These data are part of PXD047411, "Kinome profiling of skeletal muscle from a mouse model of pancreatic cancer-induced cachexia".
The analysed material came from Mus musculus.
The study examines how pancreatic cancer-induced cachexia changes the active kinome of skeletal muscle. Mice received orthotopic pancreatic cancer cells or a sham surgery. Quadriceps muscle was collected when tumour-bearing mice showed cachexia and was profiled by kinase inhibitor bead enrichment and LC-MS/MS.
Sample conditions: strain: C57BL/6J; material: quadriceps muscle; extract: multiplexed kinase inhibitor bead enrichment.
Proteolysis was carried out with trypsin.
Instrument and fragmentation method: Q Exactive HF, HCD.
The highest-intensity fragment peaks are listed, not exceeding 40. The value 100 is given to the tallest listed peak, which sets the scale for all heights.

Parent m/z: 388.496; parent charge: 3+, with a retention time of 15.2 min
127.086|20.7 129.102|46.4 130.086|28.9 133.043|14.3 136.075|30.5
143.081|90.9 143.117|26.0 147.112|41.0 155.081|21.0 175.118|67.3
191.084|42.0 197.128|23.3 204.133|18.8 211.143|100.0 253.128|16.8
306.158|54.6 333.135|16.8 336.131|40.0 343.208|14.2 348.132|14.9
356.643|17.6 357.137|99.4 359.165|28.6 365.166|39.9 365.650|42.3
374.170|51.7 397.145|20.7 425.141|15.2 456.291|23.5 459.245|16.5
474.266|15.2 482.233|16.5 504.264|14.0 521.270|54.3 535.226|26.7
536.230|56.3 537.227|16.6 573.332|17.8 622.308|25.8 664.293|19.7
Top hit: SMDDGHPGYGK, probability 75%
Peak identities: y5 = 521.270 | y1-H2O = 129.102 | a2 = 191.084 | y1 = 147.112 | imm Y = 136.075 | y1-NH3 = 130.086 | y2 = 204.133